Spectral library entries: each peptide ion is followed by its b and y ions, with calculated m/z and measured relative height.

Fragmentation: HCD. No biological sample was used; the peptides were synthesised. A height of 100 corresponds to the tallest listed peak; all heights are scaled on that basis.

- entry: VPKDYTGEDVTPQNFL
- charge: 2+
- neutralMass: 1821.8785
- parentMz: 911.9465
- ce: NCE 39
mass/charge	Abundance	Ion
132.1019	12	y1
197.1284	51	b2
279.1703	68	y2
325.2234	30	b3
393.2133	9	y3
440.2504	77	b4
521.2719	9	y4
603.3137	34	b5
618.3246	34	y5
704.3614	35	b6
761.3828	12	b7
862.4123	8	y15++
890.4254	32	b8
1005.4524	100	b9
1104.5208	28	b10
1205.5685	28	b11

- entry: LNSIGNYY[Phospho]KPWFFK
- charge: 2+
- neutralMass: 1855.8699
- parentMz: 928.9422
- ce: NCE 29
mass/charge	Abundance	Ion
147.1128	20	y1
228.1343	60	b2
294.1812	42	y2
315.1663	82	b3
441.2496	45	y3
627.3289	9	y4
629.7885	6	y8++
686.8099	6	y9++
715.3207	30	y10++
724.3817	100	y5
771.8627	20	y11++
815.3787	23	y12++
852.4767	20	y6
872.4001	14	y13++
1095.5063	32	y7
1258.5697	22	y8
1372.6125	17	y9
1429.6340	55	y10
1629.7501	4	y12

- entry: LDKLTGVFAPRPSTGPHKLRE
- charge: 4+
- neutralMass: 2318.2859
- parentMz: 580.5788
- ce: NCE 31
mass/charge	Abundance	Ion
148.0604	7	y1
229.1183	8	b2
304.1616	2	y2
357.2133	14	b3
390.2298	4	y6++
417.2456	5	y3
418.7405	2	y7++
458.9249	1	y12+++
470.2973	20	b4
482.6039	3	y13+++
531.6267	11	y14+++
545.3406	10	y4
564.6495	9	y15+++
571.3450	4	b5
583.6567	38	y16+++
592.3248	1	b17+++
617.3392	100	y17+++
628.3665	2	b6
655.0339	34	y18+++
682.3995	4	y5
687.8837	22	y12++
697.7322	17	y19+++
723.4022	16	y13++
727.4349	2	b7
736.0746	6	y20+++
770.9277	3	b15++
796.9364	43	y14++
846.4706	3	y15++
874.9814	22	y16++
925.5052	14	y17++
982.0472	4	y18++

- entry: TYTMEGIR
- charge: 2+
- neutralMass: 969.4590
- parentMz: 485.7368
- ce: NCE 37
mass/charge	Abundance	Ion
175.1190	22	y1
265.1183	14	b2
288.2030	1	y2
345.2245	29	y3
366.1660	3	b3
435.2129	1	y7++
474.2671	23	y4
605.3076	32	y5
706.3552	100	y6
869.4186	5	y7